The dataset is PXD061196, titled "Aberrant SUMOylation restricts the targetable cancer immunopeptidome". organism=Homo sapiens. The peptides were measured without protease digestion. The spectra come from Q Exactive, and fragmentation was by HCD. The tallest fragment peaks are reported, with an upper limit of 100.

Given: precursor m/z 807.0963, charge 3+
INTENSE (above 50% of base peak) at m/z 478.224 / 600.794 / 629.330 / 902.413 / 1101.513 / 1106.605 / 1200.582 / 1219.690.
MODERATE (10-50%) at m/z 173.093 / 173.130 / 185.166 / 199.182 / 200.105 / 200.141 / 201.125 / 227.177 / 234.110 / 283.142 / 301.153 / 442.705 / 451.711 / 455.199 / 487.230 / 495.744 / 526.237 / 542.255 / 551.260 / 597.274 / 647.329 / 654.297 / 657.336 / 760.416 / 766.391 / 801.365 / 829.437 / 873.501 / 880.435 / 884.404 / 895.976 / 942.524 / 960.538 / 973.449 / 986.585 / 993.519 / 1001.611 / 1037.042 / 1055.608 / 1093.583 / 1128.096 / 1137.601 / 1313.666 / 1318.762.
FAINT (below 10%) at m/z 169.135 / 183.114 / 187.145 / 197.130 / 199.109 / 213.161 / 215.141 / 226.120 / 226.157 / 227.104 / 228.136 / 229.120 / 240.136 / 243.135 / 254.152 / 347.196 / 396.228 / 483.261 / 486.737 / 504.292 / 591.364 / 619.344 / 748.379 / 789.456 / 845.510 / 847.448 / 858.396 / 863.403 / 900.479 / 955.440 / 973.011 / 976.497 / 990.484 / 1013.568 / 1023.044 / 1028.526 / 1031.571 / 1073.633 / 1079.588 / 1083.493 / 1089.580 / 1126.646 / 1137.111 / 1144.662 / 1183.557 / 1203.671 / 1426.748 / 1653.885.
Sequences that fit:
1. PPMEAAGFTAQVIILNHPGQISAG [probable, 90%]
Chemical formula: C108H171N29O32S | Explained intensity: 62% | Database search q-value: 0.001 | Measured neutral mass: 2418.267 Da
Identified fragments: y3 234.110, y4 347.196, y7 629.330, y8 766.391, y9 880.435, y10 993.519, y11 1106.605, y12 1219.690, y13 1318.762, b4 455.199, b5 526.237, b6 597.274, b7 654.297, b8 801.365, b9 902.413, b10 973.449, b11 1101.513, b12 1200.582, b13 1313.666, b14 1426.748, b16 1653.885, b17^2 895.976, b19^2 973.011, b20^2 1037.042, b21^2 1093.583, y8-H2O 748.379, y9-NH3 863.403, y10-NH3 976.497, y11-NH3 1089.580, b9-H2O 884.404, b10-H2O 955.440, b11-H2O 1083.493, b12-NH3 1183.557, b20-NH3^2 1028.526, b22-H2O^2 1128.096, TA internal 173.093, IS-CO internal 173.130, IS-H2O internal 183.114, VI-CO internal 185.166, II-CO internal 199.182, AQ internal 200.105, QV-CO internal 200.141, IS internal 201.125, VI internal 213.161, II internal 227.177, QV internal 228.136, PGQ internal 283.142, TAQ internal 301.153, PGQI internal 396.228, PGQIS internal 483.261